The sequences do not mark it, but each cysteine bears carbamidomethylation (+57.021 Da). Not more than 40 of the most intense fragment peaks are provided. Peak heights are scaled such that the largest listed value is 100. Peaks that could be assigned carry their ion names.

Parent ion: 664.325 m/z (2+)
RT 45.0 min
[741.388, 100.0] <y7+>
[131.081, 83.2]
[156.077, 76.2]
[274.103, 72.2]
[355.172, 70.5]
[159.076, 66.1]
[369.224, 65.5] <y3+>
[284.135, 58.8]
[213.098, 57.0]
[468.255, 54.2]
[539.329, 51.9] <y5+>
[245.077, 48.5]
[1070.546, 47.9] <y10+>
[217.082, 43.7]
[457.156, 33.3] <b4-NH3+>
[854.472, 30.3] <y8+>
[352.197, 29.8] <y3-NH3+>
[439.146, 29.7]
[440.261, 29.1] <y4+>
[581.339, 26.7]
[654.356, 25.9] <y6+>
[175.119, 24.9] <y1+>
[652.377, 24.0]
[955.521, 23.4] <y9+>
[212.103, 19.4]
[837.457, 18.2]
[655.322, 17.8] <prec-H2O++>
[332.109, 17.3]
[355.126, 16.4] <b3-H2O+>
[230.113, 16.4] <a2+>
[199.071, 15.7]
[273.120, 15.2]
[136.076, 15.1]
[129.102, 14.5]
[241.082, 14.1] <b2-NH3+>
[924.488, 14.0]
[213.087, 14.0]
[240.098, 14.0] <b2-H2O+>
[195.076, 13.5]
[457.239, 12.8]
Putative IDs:
1. QEDTLSDVAPPR (99%)
Modifications: none
Chemical formula: C55H90N16O22
Intensity explained: 38%
Source protein: Microtubule-associated protein 1B (MAP1B, P46821)
Position in protein: 1746-1757
Species: Homo sapiens
Measured neutral mass: 1326.635 Da
Stretches of unproven order: Q1-E2
Likely co-fragmented peptide: SADESGQALLAAGH/2 at m/z 663.82, with y1+ 156.077, b2+ 159.076, y2+ 213.098, b3+ 274.103, y3+ 284.135, y4+ 355.172, y5+ 468.255, y6+ 581.339, y7+ 652.377, y9+ 837.457, y10+ 924.488

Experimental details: Sample: Homo sapiens. Conditions of this sample: clinical group: histologically normal; time: adult; material: frontal cortex; extract: SDS-PAGE gel protein fractionation; method: gel fractionation, LTQ Orbitrap Elite; fraction: 02. Fragmentation technique: HCD.